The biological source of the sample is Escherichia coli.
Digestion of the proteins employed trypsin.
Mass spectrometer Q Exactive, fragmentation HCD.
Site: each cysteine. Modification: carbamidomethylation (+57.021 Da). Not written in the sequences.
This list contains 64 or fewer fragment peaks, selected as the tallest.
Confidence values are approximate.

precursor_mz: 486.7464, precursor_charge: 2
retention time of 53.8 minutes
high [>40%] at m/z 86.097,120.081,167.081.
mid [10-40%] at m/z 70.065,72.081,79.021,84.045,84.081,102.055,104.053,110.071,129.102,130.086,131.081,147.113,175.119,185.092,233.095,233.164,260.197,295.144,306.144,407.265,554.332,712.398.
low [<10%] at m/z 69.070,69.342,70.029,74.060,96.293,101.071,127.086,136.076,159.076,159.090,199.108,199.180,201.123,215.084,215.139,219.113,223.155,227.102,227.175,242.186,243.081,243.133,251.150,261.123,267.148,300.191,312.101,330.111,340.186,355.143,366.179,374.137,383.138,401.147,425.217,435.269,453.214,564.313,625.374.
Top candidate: EMSAFFIK, probability 99%
Chemical formula: C46H69N9O12S
Intensity explained: 52%
Taxon: Escherichia coli
Assignments: 84.045 is immonium E-H2O, 84.081 is immonium K-NH3, 86.097 is immonium L/I, 102.055 is a1, 104.053 is immonium M, 120.081 is immonium F, 129.102 is y1-H2O, 130.086 is y1-NH3, 147.113 is y1, 233.095 is a2, 242.186 is y2-H2O, 243.081 is b2-H2O, 260.197 is y2, 306.144 is int(SAF), 330.111 is b3-H2O, 366.179 is int(AFF), 401.147 is b4-H2O, 407.265 is y3, 453.214 is int(SAFF), 554.332 is y4, 625.374 is y5, 712.398 is y6